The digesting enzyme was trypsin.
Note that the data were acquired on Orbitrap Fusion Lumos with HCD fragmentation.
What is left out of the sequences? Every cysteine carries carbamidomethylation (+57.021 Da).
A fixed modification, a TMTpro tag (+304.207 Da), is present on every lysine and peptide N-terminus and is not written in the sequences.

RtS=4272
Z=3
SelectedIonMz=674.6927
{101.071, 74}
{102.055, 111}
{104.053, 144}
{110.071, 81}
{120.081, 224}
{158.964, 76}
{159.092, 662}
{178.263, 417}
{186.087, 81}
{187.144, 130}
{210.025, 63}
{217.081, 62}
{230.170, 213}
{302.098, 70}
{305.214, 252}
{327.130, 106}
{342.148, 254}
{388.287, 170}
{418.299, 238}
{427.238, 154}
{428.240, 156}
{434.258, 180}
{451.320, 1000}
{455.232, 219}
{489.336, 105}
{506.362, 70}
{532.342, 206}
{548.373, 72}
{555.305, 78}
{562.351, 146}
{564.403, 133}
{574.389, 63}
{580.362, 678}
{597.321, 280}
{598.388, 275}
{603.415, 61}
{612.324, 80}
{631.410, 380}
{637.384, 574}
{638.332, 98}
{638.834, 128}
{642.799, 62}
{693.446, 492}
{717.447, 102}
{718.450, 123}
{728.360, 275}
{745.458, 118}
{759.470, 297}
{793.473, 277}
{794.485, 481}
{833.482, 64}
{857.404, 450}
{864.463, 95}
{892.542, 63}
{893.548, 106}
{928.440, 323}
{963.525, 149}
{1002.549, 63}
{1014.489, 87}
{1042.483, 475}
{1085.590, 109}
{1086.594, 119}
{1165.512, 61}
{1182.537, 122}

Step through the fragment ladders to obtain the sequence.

For precursor m/z 674.6927 and charge 3+: neutral mass 2021.056 Da.

y series from the C-terminal end, starting value H2O + H+ (19.018):
y1 451.320: +432.302 = K(+304.21)
y2 580.362: +129.042 = E
y3 693.446: +113.084 = L/I
From the last y ion up to MH+: 1328.62 = a gap, left open

Reading from the N-terminal end, the b series starts at a proton (1.007):
b1 434.258: +433.251 = E with the terminal +304.21
b2 597.321: +163.063 = Y
b3 728.360: +131.039 = M
b4 857.404: +129.044 = E
b5 928.440: +71.036 = A
b6 1042.483: +114.043 = N

Across the two ladders, b 1042.483 to the complement of y 693.446: 287.14 = possibly M + R, or T + W (order not shown)

These steps get as far as EYMEAN[287.14]LEK, leaving the gaps open. L stands for leucine or isoleucine, which have the same mass.

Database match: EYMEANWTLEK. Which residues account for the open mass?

Gap 287.14 -> WT (287.127)
Its calculated mass is 2021.043 Da, and the precursor gives 2021.056.

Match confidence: high
Ions assigned: 102.055 = imm. E; 104.053 = imm. M; 159.092 = imm. W; 186.087 = int AN; 305.214 = tag ion; 434.258 = b1; 451.320 = y1; 562.351 = y2-H2O; 580.362 = y2; 597.321 = b2; 693.446 = y3; 728.360 = b3; 857.404 = b4; 928.440 = b5; 1014.489 = a6; 1042.483 = b6